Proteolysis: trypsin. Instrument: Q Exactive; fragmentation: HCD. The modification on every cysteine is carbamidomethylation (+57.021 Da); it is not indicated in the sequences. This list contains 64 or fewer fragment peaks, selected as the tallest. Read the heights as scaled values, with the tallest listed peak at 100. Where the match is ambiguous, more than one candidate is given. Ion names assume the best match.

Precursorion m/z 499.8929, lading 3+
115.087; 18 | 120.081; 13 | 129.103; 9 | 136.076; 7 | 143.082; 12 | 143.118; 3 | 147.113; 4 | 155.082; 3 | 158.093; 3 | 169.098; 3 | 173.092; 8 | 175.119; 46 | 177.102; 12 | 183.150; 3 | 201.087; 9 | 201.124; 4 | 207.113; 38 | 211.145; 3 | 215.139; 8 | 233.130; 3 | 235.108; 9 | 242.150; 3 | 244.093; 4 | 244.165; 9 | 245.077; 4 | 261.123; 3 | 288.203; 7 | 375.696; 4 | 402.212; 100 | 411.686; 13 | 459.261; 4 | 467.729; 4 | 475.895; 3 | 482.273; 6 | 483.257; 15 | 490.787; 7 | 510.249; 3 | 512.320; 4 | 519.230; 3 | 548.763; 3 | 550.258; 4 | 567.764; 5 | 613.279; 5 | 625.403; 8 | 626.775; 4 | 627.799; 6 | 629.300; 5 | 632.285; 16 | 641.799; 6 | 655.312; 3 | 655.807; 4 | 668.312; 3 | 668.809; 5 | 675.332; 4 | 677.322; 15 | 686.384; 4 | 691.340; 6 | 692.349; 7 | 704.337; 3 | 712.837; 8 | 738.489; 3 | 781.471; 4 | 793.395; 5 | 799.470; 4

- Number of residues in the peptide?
  12 residues long.

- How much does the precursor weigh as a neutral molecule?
  Neutral mass = 3 × (m/z − 1.00728) = 1496.657 Da.

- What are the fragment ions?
  175.119 -> y1+ +R; 550.258 -> y4+ +PYD; 402.212 -> y6++ +PR; 510.249 -> y8++ +TD; 567.764 -> y9++ +D; 632.285 -> y10++ +E; 235.108 -> b2+ +SF; 158.093 -> y1-NH3+; 207.113 -> a2+; 233.130 -> internal PY-CO; 245.077 -> internal ED; 261.123 -> internal PY; 629.300 -> internal PRPYD; 120.081 -> imm(F); 136.076 -> imm(Y)

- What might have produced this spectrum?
  SFEDTDPRPYDR
P(correct): 0.99
Alternatives: -